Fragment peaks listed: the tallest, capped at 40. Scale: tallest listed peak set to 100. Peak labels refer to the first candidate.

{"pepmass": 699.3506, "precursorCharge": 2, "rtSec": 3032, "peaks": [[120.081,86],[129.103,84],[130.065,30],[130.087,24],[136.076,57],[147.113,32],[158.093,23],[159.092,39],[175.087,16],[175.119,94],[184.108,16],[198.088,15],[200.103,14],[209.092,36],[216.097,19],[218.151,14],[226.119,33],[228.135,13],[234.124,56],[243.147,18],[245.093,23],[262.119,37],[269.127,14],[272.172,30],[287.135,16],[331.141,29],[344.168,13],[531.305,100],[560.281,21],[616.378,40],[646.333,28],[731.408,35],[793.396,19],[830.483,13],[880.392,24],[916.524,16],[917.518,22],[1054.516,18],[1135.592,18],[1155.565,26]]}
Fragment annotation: [(175.119, "y1"), (531.305, "y4"), (646.333, "y5"), (793.396, "y6"), (1054.516, "y8"), (1155.565, "y9"), (243.147, "b2"), (158.093, "y1-NH3"), (344.168, "y2-NH3"), (226.119, "b2-NH3"), (120.081, "Imm-F"), (159.092, "Imm-W")]
Shortlist:
* NKTNFFN(+0.98)GIWR: 99%
Formula: C65H92N18O17 | Precursor error: -1.5 ppm | Explained intensity: 39% | Species: Homo sapiens | Measured neutral mass: 1396.687 Da

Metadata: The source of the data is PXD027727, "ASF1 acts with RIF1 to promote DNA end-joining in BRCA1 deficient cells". The specimen is from Homo sapiens. Conditions of this sample: strain: HEK293T; material: cells; genotype: overexpression of SFB-tagged ASF1A; treatment: bait: SFB-ASF1A; extract: tandem affinity purification. The digestion used trypsin. For these measurements the instrument was Q Exactive HF and fragmentation was done by HCD.